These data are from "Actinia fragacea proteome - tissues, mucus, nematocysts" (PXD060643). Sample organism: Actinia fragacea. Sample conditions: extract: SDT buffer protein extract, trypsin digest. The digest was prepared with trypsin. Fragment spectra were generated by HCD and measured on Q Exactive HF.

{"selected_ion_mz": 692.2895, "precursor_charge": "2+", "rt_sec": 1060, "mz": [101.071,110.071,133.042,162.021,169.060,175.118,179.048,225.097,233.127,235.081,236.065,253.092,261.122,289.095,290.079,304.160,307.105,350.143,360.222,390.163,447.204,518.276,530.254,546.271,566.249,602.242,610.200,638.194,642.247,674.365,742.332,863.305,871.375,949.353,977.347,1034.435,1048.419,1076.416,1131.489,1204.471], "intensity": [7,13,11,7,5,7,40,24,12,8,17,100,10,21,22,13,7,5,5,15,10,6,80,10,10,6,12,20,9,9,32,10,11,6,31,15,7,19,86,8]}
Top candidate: DHPYEPDPEER (99%)
Formula: C59H82N16O23 | Calculated mass: 1382.5739 Da | Precursor mass error: -6.8 ppm | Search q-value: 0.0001 | Neutral mass: 1382.564 Da | Order not fixed by the main ion series: D1-H2, P6-D7, P8-E9
Identified fragments: {"imm. H": 110.071, "y(1)": 175.118, "a(2)": 225.097, "internal PY-CO": 233.127, "b(2)-H2O": 235.081, "b(2)": 253.092, "internal PY": 261.122, "y(2)": 304.160, "b(3)": 350.143, "internal PYE": 390.163, "y(4)": 530.254, "y(9)^2": 566.249, "internal PYEPD": 602.242, "b(5)": 642.247, "y(6)": 742.332, "y(7)": 871.375, "y(8)": 1034.435, "y(9)": 1131.489}